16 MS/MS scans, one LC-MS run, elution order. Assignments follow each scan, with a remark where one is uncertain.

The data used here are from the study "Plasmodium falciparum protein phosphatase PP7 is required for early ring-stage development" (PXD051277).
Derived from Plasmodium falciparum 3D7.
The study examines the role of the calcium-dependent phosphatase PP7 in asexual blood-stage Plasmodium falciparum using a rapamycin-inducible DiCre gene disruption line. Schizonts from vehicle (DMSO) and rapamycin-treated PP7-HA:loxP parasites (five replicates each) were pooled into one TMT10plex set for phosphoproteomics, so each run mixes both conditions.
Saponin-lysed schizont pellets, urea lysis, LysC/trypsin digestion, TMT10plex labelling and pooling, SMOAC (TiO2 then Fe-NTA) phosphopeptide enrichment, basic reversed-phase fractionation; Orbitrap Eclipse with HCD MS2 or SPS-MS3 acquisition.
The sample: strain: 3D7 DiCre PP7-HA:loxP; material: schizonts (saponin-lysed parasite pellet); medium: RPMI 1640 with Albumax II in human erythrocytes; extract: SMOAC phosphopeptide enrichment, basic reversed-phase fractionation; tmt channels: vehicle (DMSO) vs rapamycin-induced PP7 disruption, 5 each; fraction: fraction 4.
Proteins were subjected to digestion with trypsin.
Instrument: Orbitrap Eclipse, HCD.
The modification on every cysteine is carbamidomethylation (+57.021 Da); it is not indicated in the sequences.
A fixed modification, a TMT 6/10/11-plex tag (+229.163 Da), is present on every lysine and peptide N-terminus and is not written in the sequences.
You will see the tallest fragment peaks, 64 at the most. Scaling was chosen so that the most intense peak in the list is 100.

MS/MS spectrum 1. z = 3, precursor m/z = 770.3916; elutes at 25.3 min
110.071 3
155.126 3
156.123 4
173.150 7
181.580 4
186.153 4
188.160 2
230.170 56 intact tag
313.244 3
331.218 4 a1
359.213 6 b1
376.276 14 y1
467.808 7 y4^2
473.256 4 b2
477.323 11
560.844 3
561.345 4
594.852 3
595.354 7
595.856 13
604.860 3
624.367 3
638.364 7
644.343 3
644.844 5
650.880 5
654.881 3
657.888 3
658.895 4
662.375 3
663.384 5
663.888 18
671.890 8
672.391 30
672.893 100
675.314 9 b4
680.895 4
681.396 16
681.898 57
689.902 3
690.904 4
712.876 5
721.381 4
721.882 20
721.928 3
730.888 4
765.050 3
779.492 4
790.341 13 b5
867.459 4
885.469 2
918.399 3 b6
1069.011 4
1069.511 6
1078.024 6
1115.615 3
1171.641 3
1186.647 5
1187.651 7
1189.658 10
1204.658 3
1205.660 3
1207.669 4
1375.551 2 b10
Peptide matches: {"ENSDDQNNNDSNKK": 0.90}
Elemental formula: C84[13C]12H156N25[15N]3O37
Precursor error: +1.3 ppm
Bonds covered: 7 of 13
Source protein: Serine-repeat antigen protein 6 (SERA6, Q9TY96)
Organism: Plasmodium falciparum
Order not shown by the fragments: S3-D4, N7-D10, S11-K13

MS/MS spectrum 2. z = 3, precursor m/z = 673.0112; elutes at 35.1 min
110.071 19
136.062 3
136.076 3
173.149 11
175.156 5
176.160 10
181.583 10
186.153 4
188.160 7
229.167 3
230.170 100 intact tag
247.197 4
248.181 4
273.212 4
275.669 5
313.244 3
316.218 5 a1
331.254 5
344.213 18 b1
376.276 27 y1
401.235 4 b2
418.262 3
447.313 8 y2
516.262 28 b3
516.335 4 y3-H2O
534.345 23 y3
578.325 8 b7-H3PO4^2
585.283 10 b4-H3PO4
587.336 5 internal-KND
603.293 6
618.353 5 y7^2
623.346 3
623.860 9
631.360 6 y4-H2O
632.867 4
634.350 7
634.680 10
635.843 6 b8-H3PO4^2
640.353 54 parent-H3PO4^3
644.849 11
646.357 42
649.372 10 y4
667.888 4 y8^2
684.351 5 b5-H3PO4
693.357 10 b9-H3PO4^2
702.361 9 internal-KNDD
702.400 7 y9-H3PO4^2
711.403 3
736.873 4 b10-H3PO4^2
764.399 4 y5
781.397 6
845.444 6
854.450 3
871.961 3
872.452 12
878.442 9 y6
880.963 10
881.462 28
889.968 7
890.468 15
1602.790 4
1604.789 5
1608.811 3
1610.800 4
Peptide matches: {"NGDS[Phospho]VKNDDSAK": 0.99}
Elemental formula: C72[13C]12H141N19[15N]3O32P
Precursor error: -0.8 ppm
Bonds covered: 11 of 11
Source protein: Probable cytosolic iron-sulfur protein assembly protein CIAO1 homolog (PF3D7_1209400, Q8I5V5)
Organism: Plasmodium falciparum
Order not shown by the fragments: none

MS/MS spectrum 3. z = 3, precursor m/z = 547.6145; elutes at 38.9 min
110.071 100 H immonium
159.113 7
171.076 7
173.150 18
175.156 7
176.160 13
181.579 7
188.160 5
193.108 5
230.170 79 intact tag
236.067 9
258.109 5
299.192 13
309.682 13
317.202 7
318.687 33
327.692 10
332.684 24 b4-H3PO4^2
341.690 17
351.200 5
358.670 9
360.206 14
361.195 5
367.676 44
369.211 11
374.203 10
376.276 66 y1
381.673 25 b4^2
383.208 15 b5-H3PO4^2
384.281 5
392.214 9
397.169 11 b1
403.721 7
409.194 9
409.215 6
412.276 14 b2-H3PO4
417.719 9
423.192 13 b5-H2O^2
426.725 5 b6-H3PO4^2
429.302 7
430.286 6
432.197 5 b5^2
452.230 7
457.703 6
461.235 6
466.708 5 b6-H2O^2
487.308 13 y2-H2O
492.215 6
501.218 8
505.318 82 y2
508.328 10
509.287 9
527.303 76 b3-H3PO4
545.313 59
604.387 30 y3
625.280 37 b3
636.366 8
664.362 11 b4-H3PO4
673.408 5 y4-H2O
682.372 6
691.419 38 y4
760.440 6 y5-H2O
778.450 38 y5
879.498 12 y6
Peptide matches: {"S[Phospho]LDHTSSVEK": 0.99}
Elemental formula: C61[13C]8H116N15[15N]2O26P
Precursor error: -0.5 ppm
Bonds covered: 8 of 9
Source protein: WD repeat-containing protein (PF3D7_0606600, C6KSR4)
Organism: Plasmodium falciparum
Order not shown by the fragments: L2-D3

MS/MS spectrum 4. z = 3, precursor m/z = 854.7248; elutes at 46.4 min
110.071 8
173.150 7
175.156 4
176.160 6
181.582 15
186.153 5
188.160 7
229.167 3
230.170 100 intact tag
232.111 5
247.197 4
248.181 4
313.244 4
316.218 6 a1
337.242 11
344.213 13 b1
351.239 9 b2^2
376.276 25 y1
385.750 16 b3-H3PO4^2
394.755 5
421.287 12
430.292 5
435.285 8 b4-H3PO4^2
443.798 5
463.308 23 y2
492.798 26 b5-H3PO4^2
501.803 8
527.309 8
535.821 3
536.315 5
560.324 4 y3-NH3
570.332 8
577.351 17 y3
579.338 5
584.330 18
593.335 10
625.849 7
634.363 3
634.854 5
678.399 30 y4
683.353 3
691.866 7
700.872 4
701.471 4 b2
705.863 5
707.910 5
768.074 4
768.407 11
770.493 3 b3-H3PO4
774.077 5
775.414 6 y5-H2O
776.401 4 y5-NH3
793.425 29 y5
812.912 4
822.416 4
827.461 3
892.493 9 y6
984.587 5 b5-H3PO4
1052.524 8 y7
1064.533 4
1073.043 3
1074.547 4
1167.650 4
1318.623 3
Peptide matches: {"NKS[Phospho]VDS[Phospho]NM[Oxidation]CVDTNSK": 0.99}
Elemental formula: C89[13C]12H173N24[15N]3O41P2S2
Precursor error: +0.5 ppm
Bonds covered: 9 of 14
Source protein: Uncharacterized protein (PF3D7_0924400, Q8I2R3)
Organism: Plasmodium falciparum
Order not shown by the fragments: S3-M8

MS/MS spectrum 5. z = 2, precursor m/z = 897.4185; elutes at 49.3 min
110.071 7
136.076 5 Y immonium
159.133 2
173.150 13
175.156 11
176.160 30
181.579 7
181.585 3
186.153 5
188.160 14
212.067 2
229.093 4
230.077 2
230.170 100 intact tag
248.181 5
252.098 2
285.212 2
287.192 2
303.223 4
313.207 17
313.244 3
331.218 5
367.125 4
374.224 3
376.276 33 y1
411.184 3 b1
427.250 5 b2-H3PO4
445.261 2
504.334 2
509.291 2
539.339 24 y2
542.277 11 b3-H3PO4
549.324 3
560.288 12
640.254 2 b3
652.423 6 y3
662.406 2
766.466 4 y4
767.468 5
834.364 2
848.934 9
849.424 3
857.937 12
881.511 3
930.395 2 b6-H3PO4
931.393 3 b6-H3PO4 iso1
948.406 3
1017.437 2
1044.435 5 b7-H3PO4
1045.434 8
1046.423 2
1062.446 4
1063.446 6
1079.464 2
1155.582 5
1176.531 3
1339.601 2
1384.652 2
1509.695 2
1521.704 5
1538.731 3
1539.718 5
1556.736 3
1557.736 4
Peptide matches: {"T[Phospho]NDCNNNIYK": 0.98}
Elemental formula: C66[13C]8H119N18[15N]2O27PS
Precursor error: +0.2 ppm
Bonds covered: 6 of 9
Source protein: Ubiquitin-like protein, putative (PF3D7_1132000, Q8II45)
Organism: Plasmodium falciparum
Order not shown by the fragments: N2-D3, C4-N6

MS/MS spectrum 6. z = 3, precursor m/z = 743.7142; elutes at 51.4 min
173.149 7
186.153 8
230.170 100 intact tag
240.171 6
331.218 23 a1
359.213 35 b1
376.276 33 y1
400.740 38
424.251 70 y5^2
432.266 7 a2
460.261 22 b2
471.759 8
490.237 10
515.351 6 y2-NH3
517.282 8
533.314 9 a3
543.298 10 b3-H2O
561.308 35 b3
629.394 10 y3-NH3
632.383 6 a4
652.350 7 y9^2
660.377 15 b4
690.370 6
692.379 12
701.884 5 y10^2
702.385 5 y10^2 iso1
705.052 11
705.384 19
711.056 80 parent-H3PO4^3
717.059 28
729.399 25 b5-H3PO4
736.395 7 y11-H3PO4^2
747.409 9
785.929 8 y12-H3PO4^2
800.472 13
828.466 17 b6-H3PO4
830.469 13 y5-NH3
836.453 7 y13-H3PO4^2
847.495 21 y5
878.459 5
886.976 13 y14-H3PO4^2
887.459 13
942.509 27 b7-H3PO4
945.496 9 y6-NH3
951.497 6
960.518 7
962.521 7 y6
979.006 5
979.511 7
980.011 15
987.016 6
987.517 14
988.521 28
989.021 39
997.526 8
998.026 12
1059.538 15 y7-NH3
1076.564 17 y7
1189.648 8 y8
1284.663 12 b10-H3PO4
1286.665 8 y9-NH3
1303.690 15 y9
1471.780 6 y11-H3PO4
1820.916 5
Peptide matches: {"ETTVS[Phospho]VNINDSNNRK": 0.99}
Elemental formula: C83[13C]8H156N25[15N]2O35P
Precursor error: +0.2 ppm
Bonds covered: 11 of 14
Source protein: Transcriptional coactivator ADA2 (PF3D7_1014600, Q8IJP9)
Organism: Plasmodium falciparum
Order not shown by the fragments: S11-R14

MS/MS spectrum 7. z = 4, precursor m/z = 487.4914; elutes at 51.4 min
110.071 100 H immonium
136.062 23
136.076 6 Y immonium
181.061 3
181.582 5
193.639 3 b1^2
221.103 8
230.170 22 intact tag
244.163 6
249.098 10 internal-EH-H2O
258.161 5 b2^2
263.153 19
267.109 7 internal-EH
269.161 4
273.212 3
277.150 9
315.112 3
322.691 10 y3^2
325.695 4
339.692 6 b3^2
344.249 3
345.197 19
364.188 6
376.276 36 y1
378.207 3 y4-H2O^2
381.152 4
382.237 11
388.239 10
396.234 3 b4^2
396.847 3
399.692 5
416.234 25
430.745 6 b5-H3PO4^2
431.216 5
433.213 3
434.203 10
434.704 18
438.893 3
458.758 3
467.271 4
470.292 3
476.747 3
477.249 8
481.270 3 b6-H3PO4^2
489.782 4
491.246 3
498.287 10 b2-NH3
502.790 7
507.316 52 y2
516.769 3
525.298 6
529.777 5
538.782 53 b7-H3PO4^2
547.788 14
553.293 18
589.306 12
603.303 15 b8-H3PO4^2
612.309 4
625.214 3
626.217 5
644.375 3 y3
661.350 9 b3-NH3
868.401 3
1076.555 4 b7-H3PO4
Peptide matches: {"REYIS[Phospho]TDEHMK": 0.95, "REYIST[Phospho]DEHMK": 0.05}
Elemental formula: C75[13C]8H134N19[15N]2O28PS
Precursor error: -0.5 ppm
Bonds covered: 7 of 10
Source protein: GTPase-activating protein, putative (PF3D7_1405100, Q8IM43)
Organism: Plasmodium falciparum
Order not shown by the fragments: S5-E8

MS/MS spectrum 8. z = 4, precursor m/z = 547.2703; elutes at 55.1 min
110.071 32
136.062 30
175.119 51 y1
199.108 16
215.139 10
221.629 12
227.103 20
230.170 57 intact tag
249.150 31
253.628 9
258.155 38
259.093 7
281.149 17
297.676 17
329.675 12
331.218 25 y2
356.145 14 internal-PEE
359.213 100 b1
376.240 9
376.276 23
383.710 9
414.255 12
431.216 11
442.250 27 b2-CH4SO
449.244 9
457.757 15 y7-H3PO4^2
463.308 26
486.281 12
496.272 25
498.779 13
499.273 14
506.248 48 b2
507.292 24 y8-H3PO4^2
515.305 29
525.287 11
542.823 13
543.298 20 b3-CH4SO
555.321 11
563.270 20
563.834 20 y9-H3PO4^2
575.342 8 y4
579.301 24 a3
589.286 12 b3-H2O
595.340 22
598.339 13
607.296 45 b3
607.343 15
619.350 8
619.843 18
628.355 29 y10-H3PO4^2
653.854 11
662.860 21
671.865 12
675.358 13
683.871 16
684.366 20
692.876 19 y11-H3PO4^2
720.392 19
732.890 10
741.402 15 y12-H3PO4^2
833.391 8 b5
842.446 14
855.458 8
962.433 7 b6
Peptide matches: {"EM[Oxidation]TPEEIVNS[Phospho]RPFRR": 0.99}
Elemental formula: C87[13C]4H150N26[15N]O31PS
Precursor error: -1.5 ppm
Bonds covered: 8 of 14
Source protein: DNA/RNA-binding protein ALBA1 (ALBA1, Q8IAX8)
Organism: Plasmodium falciparum
Order not shown by the fragments: P4-E5, I7-R11, P12-F13

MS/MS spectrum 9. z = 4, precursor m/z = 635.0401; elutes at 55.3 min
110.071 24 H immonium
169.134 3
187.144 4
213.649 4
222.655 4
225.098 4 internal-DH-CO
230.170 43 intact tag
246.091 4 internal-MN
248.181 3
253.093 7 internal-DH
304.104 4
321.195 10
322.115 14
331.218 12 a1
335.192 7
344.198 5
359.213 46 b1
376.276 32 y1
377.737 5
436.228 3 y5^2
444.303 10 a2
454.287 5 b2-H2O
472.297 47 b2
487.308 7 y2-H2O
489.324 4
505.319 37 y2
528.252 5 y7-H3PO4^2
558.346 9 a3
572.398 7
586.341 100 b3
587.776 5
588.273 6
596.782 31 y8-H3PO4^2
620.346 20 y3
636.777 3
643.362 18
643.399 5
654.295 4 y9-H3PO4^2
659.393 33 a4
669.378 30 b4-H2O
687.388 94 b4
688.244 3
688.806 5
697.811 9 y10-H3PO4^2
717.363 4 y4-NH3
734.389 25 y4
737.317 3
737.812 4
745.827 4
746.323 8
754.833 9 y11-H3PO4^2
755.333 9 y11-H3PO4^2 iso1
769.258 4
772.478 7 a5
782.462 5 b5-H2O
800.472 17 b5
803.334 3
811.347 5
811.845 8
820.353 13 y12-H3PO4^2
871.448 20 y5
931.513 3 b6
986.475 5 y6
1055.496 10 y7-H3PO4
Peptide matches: {"EINTIMNSDHS[Phospho]DHNDEK": 0.99}
Elemental formula: C95[13C]8H164N27[15N]2O41PS
Precursor error: +0.2 ppm
Bonds covered: 12 of 16
Source protein: Uncharacterized protein (PF3D7_1419400, Q8ILQ6)
Organism: Plasmodium falciparum
Order not shown by the fragments: N7-S11

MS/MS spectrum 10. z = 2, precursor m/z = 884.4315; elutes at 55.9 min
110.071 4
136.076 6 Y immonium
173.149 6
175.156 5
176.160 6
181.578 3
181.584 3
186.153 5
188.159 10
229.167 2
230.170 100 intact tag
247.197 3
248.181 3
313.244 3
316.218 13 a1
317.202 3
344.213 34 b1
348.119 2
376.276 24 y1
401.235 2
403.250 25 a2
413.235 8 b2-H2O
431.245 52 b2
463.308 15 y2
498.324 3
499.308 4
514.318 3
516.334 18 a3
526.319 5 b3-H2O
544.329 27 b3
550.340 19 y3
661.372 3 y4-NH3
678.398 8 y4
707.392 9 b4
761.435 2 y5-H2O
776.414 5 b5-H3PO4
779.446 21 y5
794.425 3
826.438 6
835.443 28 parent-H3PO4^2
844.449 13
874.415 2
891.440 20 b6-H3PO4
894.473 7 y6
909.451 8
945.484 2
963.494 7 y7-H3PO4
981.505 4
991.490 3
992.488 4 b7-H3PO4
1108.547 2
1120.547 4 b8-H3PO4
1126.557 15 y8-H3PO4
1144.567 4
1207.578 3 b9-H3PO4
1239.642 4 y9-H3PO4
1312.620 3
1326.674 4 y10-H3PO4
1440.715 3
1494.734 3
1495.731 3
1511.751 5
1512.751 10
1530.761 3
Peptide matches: {"NSIYS[Phospho]DTQSSK": 0.95}
Elemental formula: C66[13C]8H121N16[15N]2O29P
Precursor error: -0.5 ppm
Bonds covered: 10 of 10
Source protein: Rhomboid-like protease (PF3D7_0506900, Q8I433)
Organism: Plasmodium falciparum
Order not shown by the fragments: none

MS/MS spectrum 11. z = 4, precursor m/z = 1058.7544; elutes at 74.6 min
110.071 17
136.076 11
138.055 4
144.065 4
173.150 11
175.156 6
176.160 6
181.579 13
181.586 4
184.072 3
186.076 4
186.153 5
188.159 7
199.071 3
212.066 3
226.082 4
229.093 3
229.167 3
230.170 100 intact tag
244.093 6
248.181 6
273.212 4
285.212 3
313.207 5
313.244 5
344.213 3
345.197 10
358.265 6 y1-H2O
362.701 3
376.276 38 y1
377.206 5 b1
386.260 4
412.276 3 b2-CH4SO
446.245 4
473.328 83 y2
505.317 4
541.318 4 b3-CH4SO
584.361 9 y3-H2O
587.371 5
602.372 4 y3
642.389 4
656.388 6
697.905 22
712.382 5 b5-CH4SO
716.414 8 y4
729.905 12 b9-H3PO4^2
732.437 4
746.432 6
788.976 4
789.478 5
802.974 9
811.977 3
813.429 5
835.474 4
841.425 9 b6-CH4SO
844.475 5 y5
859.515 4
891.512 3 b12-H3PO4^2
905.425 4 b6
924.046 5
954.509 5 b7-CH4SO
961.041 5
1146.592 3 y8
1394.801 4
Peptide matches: {"M[Oxidation]VEGNEIKT[Phospho]PIIQSEM[Oxidation]DNNDQENSTQNEPK": 0.90}
Elemental formula: C163[13C]12H287N43[15N]3O68PS2
Precursor error: -0.5 ppm
Bonds covered: 8 of 29
Source protein: Uncharacterized protein (PF3D7_1028600, Q8IJB8)
Organism: Plasmodium falciparum
Order not shown by the fragments: V2-E6, I7-E22, N23-T25

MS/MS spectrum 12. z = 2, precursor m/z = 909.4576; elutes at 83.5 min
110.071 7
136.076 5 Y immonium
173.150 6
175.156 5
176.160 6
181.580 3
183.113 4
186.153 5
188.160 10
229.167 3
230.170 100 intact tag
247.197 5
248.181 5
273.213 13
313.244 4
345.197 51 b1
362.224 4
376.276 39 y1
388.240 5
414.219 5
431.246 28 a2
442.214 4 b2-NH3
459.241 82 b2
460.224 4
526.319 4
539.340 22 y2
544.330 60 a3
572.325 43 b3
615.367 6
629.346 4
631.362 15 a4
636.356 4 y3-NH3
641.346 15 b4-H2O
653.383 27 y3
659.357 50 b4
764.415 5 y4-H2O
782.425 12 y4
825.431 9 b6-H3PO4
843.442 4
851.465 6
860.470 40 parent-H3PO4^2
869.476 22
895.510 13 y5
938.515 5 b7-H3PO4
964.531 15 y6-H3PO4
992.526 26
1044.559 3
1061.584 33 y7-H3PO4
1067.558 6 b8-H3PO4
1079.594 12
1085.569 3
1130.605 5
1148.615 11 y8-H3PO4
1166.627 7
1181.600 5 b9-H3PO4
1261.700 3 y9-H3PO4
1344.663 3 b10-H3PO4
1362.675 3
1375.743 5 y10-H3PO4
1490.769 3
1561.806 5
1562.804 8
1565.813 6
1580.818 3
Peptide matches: {"DNISPS[Phospho]LENYK": 0.95}
Elemental formula: C71[13C]8H127N16[15N]2O28P
Precursor error: -0.4 ppm
Bonds covered: 9 of 10
Source protein: CDC73 domain-containing protein, putative (PF3D7_0520700, Q8I3Q4)
Organism: Plasmodium falciparum
Order not shown by the fragments: P5-S6

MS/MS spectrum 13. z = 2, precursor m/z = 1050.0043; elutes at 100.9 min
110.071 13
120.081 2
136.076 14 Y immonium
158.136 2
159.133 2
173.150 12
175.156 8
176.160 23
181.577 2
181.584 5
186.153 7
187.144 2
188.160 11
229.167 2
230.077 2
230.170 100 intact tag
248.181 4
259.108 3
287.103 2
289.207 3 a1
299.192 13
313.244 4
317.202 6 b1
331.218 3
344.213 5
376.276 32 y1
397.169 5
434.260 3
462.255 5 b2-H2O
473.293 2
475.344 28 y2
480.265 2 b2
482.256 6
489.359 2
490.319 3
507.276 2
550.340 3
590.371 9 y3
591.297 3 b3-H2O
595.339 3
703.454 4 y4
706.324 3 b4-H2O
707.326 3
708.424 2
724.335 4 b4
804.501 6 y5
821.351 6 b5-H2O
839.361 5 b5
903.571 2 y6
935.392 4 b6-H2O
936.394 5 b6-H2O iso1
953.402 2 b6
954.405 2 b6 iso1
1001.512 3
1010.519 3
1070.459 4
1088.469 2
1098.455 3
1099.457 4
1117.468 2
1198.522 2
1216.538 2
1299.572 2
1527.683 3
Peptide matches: {"SYEDDNY[Phospho]VTIDVK": 0.75, "S[Phospho]YEDDNYVTIDVK": 0.25}
Source protein: Protein SIS1 (PF3D7_0213100, O96212)
Organism: Plasmodium falciparum

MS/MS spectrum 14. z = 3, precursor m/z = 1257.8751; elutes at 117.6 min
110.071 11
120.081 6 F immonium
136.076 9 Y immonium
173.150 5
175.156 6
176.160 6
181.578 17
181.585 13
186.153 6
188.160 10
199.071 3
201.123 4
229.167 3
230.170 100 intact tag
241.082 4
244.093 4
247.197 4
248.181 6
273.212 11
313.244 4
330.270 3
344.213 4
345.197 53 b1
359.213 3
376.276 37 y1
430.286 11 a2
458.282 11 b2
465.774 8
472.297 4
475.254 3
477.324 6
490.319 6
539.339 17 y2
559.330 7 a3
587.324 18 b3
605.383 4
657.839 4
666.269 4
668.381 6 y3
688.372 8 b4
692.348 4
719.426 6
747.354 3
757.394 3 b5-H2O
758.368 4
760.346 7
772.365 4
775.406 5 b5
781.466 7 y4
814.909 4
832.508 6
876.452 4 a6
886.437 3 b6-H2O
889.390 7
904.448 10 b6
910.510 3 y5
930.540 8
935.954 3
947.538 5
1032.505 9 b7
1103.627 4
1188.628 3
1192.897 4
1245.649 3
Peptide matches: {"DIETSEQMNS[Phospho]LNDFSRCDS[Phospho]GSVELEYK": 0.20, "DIETSEQMNSLNDFSRCDS[Phospho]GS[Phospho]VELEYK": 0.20, "DIETSEQMNS[Phospho]LNDFSRCDSGS[Phospho]VELEYK": 0.20, "DIETSEQMNSLNDFS[Phospho]RCDS[Phospho]GSVELEYK": 0.10, "another sequence or form": 0.30}

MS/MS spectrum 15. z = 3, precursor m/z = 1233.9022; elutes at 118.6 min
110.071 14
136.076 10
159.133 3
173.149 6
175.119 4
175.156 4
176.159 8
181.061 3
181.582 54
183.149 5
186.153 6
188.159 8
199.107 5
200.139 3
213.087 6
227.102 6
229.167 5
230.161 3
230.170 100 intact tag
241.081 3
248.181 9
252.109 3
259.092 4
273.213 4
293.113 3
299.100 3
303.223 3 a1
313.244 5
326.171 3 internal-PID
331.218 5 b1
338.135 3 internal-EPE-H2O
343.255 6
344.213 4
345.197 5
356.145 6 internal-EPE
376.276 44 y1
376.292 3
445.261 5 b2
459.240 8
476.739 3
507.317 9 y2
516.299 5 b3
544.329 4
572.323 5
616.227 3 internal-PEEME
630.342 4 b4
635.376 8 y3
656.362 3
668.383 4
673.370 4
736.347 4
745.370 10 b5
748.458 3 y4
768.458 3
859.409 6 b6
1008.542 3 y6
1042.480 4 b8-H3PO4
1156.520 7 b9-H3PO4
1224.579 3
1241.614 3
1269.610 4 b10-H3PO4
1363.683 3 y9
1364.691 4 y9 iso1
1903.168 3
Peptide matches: {"TNANDNS[Phospho]NNLPIDNSSNIEPEEMEIQMK": 0.95}
Elemental formula: C143[13C]8H246N39[15N]2O60PS2
Precursor error: +0.0 ppm
Bonds covered: 12 of 27
Source protein: Uncharacterized protein (PF3D7_1356100, Q8IDE1)
Organism: Plasmodium falciparum
Order not shown by the fragments: S7-E19, P20-E22, M23-E24

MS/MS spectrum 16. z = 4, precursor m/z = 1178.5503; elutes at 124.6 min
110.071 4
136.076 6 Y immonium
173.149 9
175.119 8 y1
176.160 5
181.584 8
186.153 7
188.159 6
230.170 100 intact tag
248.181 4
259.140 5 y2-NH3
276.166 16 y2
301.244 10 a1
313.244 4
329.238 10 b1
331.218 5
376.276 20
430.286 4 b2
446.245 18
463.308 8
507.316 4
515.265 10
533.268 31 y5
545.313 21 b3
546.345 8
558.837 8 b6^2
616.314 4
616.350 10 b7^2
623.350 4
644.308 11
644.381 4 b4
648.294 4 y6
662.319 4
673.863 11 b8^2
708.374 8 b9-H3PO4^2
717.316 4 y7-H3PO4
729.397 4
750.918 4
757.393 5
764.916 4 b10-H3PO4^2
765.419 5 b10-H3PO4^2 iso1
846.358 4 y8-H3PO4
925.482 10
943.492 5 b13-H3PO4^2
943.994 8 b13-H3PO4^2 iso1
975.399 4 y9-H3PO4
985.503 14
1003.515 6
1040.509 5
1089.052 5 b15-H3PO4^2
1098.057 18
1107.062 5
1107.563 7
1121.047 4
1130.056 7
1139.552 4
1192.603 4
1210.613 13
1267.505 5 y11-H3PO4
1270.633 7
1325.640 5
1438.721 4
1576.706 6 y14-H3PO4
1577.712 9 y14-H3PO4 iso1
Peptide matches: {"VTDVKDDDS[Phospho]LLEDQYSFGNKPIVYEEES[Phospho]DAGETR": 0.99}
Elemental formula: C189[13C]12H313N44[15N]3O78P2
Precursor error: -0.8 ppm
Bonds covered: 11 of 33
Source protein: Plasmodium RESA N-terminal domain-containing protein (PF3D7_1476300, Q8IK74)
Organism: Plasmodium falciparum
Order not shown by the fragments: K5-D6, S9-S28, A30-E32